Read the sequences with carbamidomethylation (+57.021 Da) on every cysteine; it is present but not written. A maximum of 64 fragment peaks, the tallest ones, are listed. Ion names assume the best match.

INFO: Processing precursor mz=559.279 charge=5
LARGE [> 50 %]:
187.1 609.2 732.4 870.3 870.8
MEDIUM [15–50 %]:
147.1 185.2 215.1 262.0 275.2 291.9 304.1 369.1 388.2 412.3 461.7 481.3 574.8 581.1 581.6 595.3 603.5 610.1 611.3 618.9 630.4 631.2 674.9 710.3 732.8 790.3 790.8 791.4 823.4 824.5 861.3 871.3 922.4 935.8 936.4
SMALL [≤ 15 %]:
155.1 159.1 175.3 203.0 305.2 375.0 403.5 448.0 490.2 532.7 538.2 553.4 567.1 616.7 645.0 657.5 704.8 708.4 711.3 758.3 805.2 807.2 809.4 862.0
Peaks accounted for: 147.1 y1 | 275.2 y2 | 388.2 y3 | 704.8 y11++ | 790.8 y13++ | 870.8 y14++ | 936.4 y15++ | 369.1 b3 | 609.2 b5 | 708.4 b6 | 823.4 b7 | 412.3 b7++ | 922.4 b8 | 461.7 b8++ | 185.2 b3++ or a2 | 610.1 b5 isotope | 824.5 b7 isotope
First choice: LVRPE[Methyl]VDVMCTAFHDNEETFLKK
P(correct): 0.80
Other possibilities: LVR[Methyl]PEVDVMCTAFHDNEETFLKK [0.05]
The fragments leave the site open.
Source protein: Albumin (ALB, P02768)

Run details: The sample was prepared from Homo sapiens. Experimental condition: material: cervical cytology cells (ThinPrep liquid-based sample); method: Orbitrap Fusion Lumos, DDA. Protein cleavage by trypsin. The fragment scans are low resolution (about ±0.5 m/z).